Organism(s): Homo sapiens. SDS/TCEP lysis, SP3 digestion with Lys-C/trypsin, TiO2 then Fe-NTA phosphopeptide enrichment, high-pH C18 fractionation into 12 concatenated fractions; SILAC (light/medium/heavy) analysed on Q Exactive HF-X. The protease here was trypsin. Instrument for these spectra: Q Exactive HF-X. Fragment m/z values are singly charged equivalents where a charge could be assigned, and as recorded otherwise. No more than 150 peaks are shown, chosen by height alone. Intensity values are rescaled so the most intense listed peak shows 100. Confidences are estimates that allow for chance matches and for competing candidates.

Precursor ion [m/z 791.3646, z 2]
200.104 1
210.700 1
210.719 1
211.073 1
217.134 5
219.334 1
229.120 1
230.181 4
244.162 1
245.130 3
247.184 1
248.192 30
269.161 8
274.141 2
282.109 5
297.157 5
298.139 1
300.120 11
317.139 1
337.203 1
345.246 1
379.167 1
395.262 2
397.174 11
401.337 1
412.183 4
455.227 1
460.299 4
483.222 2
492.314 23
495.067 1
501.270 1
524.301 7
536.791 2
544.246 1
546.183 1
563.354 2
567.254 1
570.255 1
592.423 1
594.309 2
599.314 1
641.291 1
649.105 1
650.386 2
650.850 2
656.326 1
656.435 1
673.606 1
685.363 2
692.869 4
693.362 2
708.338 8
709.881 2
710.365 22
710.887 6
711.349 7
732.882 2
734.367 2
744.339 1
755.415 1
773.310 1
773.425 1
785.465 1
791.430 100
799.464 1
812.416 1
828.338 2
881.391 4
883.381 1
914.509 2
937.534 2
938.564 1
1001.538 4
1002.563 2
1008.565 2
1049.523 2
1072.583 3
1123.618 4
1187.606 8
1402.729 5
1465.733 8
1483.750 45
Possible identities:
* NS(ph)IDASEEK(+4)PVM(ox)R(+6) (0.90)
PTMs: phosphorylation on S2, a SILAC label on K9, oxidation on M12 and a heavy SILAC label on R13
Formula: C54[13C]6H99[2H]4N18O27PS
Theoretical neutral mass: 1580.7151 Da
Precursor mass error: -0.3 ppm
Bond coverage: 7 of 12
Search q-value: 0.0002
Protein: Lymphoid-specific helicase (HELLS, Q9NRZ9)
Protein's organism: Homo sapiens
Precursor neutral mass: 1580.715 Da
Order not fixed by the main ion series: N1-S2, E8-K9, P10-R13
Fragment assignments: 297.157: b3-H3PO4; 412.183: b4-H3PO4; 460.299: y4-CH4SO; 483.222: b5-H3PO4; 501.270: y8++; 524.301: y4; 536.791: y9++; 570.255: b6-H3PO4; 592.423: y5-CH4SO; 594.309: y10++; 650.850: y11++; 685.363: y12-H3PO4++; 785.465: y6; 828.338: b8-H3PO4; 914.509: y7; 1001.538: y8; 1072.583: y9; 1187.606: y10